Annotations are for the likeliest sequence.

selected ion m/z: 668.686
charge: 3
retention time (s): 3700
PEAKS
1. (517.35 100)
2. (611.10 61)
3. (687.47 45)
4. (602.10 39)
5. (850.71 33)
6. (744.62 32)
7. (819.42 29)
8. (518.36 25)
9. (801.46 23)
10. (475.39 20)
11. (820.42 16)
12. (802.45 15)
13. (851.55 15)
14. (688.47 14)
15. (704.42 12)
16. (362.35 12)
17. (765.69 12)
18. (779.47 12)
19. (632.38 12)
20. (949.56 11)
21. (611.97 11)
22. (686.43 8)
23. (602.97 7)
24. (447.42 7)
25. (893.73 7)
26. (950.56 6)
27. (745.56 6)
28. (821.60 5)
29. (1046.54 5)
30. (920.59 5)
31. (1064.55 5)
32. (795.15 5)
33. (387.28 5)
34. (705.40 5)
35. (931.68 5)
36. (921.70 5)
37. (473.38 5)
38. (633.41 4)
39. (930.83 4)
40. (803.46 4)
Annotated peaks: 362.35 = b1, 447.42 = a2, 475.39 = b2, 517.35 = y4, 518.36 = y4 iso1, 602.10 = y10(2+), 632.38 = y5, 633.41 = y5 iso1, 687.47 = b4, 688.47 = b4 iso1, 744.62 = b11(2+), 765.69 = y13(2+), 779.47 = y6, 795.15 = b12(2+), 949.56 = y8, 950.56 = y8 iso1, 1046.54 = y9
Putative peptide: [iTRAQ8plex]-GIPDDRD[Dehydrated]GLFDTIQR (moderate, 65%) / [iTRAQ8plex]-GIPDD[Dehydrated]RDGLFDTIQR (very weak, 15%) / something unlisted (very weak, 20%)
Too few site-determining ions to place the modification firmly.
Observed mass: 2003.036 Da

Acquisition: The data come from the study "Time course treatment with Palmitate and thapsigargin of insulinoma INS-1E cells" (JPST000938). The sample was sourced from Rattus rattus. Sample conditions: material: INS-1E insulinoma cells; strain: INS-1E. Digestion enzyme: trypsin. The peptide ions were fragmented by CID; the mass spectrometer was LTQ Orbitrap Velos. Fragments were measured at unit resolution, so match them within 0.5 m/z.